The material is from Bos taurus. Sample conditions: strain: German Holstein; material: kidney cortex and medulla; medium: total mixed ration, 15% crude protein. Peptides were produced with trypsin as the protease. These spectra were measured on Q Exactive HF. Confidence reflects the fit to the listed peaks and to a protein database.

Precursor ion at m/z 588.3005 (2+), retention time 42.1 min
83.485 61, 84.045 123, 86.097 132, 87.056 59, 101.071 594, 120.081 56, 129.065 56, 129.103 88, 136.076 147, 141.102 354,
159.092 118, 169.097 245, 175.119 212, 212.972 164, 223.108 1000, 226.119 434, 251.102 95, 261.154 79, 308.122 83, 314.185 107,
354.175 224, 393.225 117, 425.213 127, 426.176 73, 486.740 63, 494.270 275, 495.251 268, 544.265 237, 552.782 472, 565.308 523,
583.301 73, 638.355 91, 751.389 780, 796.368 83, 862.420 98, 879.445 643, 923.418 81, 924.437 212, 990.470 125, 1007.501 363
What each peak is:
- 175.119: y1
- 393.225: y3
- 494.270: y4
- 565.308: y5
- 751.389: y6
- 879.445: y7
- 1007.501: y8
- 552.782: y9++
- 169.097: b2
- 425.213: b4
- 862.420: y7-NH3
- 990.470: y8-NH3
- 495.251: y8-H2O++
- 544.265: y9-NH3++
- 141.102: a2
- 226.119: internal-PQ
- 354.175: internal-PQQ
- 84.045: imm Q-NH3
- 101.071: imm Q
- 120.081: imm F
- 159.092: imm W
Top hit: APQQWATFAR
Conf.: 0.99
Theoretical neutral mass: 1174.5883 Da
Precursor error: -1.6 ppm
Species: Bos taurus